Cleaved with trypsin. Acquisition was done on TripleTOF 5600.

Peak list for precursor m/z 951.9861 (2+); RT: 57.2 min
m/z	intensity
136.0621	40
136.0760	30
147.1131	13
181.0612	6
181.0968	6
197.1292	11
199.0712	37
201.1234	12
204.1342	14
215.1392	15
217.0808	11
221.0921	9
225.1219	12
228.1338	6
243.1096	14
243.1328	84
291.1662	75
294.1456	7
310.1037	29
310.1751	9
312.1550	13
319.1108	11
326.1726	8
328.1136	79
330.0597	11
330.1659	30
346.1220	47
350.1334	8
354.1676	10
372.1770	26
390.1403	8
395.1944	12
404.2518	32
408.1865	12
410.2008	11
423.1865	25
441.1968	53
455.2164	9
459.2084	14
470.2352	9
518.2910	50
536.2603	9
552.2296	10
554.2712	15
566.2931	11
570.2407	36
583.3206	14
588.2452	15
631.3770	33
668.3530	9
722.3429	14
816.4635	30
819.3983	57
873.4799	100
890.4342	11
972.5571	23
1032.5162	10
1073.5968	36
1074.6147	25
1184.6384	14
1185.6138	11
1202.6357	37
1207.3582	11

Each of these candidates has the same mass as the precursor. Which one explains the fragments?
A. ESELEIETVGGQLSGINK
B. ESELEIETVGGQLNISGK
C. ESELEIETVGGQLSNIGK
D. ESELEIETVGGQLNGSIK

ESELEIETVGGQLNISGK, option B. Per candidate, the matched b and y ions number 12 for A, 15 for B, 13 for C and 13 for D.

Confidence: high, 99%
Fragment ions: 873.4799 -> y9; 243.1328 -> int. EL; 328.1136 -> b3-18; 291.1662 -> y3; 441.1968 -> b4-18; 518.2910 -> y5; 346.1220 -> b3; 1202.6357 -> y12; 199.0712 -> b2-18; 570.2407 -> b5-18; 1073.5968 -> y11; 631.3770 -> y6; 404.2518 -> y4; 330.1659 -> int. SEL; 816.4635 -> y8; 372.1770 -> int. ELE; 972.5571 -> y10; 215.1392 -> int. EL-28; 588.2452 -> b5; 204.1342 -> y2; 459.2084 -> b4; 243.1096 -> int. GGQ; 1184.6384 -> y12-18; 312.1550 -> int. SEL-18; 147.1131 -> y1; 201.1234 -> int. TV; 225.1219 -> int. EL-18; 1185.6138 -> y12-17; 217.0808 -> b2; 354.1676 -> int. ELE-18; 228.1338 -> int. LN